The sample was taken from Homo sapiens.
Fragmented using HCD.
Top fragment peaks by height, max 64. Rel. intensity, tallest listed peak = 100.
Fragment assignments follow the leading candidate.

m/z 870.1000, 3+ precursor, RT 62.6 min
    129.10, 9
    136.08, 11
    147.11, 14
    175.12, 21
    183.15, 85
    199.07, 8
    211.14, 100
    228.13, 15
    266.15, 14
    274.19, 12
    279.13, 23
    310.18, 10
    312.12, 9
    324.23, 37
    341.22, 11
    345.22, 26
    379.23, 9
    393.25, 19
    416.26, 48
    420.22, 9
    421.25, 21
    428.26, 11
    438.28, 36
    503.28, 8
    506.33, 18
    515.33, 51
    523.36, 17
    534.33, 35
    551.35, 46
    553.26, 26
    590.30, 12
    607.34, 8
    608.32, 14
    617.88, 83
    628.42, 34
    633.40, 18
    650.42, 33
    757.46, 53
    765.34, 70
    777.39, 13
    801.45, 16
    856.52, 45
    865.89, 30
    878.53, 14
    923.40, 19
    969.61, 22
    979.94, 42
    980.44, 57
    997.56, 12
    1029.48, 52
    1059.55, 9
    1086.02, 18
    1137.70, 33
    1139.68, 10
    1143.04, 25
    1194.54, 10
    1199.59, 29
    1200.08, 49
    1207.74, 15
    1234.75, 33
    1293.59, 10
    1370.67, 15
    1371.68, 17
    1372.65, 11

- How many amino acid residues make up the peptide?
  22 residues in total.

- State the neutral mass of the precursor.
  (m/z − 1.00728) × 3 = 2607.278 Da.

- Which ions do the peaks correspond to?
  y1: 147.11
y2: 310.18
y4: 553.26
y6: 765.34
y14^2: 865.89
y15^2: 923.40
y16^2: 979.94
y17^2: 1029.48
y19^2: 1143.04
y20^2: 1199.59
b2: 211.14
b3: 324.23
b5: 551.35
b6: 650.42
b8: 878.53
y1-H2O: 129.10
y3-H2O: 420.22
b5-NH3: 534.33
b6-NH3: 633.40
a2: 183.15
a5: 523.36
internal-LN: 228.13
internal-LLN: 341.22
Imm-Y: 136.08
y16^2 iso1: 980.44
y20^2 iso1: 1200.08

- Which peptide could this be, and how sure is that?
    PLLNLVLDGTIEYMRDPDDQYK: 99%

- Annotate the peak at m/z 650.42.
  Ion b6 is the peak at m/z 650.42: the first 6 residues (PLLNLV), charge 1+.

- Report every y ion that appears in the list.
  y1, y2, y4, y6, y14, y15, y16, y17, y19 and y20.

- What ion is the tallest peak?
  m/z 211.14 corresponds to b2, i.e. the first 2 residues (PL), charge 1+.